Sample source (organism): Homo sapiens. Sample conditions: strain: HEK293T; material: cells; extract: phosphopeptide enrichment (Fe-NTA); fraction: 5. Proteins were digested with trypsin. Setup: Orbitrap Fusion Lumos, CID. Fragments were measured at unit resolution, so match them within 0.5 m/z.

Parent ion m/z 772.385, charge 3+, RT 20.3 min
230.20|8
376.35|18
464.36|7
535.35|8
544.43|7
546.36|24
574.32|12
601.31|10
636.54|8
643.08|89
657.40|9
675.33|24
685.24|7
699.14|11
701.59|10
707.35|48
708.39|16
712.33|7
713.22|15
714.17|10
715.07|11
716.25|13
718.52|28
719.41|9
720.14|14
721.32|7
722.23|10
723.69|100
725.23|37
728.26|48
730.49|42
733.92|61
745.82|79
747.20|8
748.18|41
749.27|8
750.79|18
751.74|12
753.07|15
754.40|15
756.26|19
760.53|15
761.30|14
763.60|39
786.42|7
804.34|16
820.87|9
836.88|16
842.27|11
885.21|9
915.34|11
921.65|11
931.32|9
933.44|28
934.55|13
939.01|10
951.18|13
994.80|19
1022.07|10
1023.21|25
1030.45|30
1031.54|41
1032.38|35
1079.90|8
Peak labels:
- 376.35: y1+ +K[TMT6plex]
- 546.36: y3+ +GL
- 675.33: y4+ +E
- 804.34: y5+ +E
- 933.44: y6+ +E
- 464.36: b2+ +[TMT6plex]-SF
- 535.35: b3+ +A
- 707.35: b5+ +TA
- 931.32: b7+ +SH
- 544.43: b8++ +R
- 601.31: b9++ +N
- 756.26: b11++ +T[Phospho]E
- 820.87: b12++ +E
- 885.21: b13++ +E
- 657.40: y4-H2O+
- 786.42: y5-H2O+
- 712.33: y10-H3PO4++
- 951.18: y15-H3PO4++
- 643.08: b10-H3PO4++
- 921.65: b15-H3PO4++
- 708.39: b5+ isotope
- 934.55: y6+ isotope
Peptide candidates: {"[TMT6plex]-SFATASHRNT[Phospho]EEEGLK[TMT6plex]": "85%", "[TMT6plex]-SFAT[Phospho]ASHRNTEEEGLK[TMT6plex]": "5%", "[TMT6plex]-SFATAS[Phospho]HRNTEEEGLK[TMT6plex]": "5%"}
Chemical formula: C90[13C]8H158N25[15N]2O35P
Theoretical neutral mass: 2314.1360 Da
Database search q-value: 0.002
Species: Homo sapiens
Neutral mass: 2314.133 Da
Order taken from the database: S1-F2, T4-A5, S6-H7, G14-L15